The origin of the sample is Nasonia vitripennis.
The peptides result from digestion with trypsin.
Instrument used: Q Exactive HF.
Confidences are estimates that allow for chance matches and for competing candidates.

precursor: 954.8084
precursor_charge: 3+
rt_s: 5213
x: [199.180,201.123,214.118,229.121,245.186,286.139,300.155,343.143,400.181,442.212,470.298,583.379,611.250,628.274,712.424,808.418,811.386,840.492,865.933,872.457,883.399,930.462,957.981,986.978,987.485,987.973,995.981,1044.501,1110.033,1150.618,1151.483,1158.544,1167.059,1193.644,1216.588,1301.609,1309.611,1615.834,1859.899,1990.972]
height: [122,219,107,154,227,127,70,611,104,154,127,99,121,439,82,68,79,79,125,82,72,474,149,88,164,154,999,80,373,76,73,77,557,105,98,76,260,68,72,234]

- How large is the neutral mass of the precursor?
  2861.403 Da [(m/z − 1.00728) × 3].

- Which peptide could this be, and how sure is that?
  #1 ILKDIEQFYNTHIDEMPMNVADLI, almost certain, 99%

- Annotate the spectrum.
  995.981 b16++; 343.143 int PMN; 1167.059 b19++; 930.462 b15++; 628.274 int PMNVAD; 1110.033 b18++; 1309.611 b22++; 1990.972 b16; 245.186 y2; 987.485 b16-NH3++; 442.212 int PMNV; 286.139 int VAD; 470.298 b4; 865.933 b14++; 199.180 a2; 214.118 int NV; 400.181 int NVAD; 583.379 b5; 1216.588 b20++; 986.978 b16-H2O++; 872.457 y8; 712.424 b6; 1044.501 b17++; 840.492 b7; 1158.544 b19-NH3++; 1150.618 b9; 1859.899 b15; 300.155 int ADL; 808.418 b13++; 1615.834 b13

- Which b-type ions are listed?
  b4, b5, b6, b7, b9, b13, b14, b15, b16, b17, b18, b19, b20 and b22.

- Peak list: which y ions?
  y2 and y8.

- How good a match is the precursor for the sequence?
  A theoretical m/z of 954.8066 puts the error at +1.9 ppm.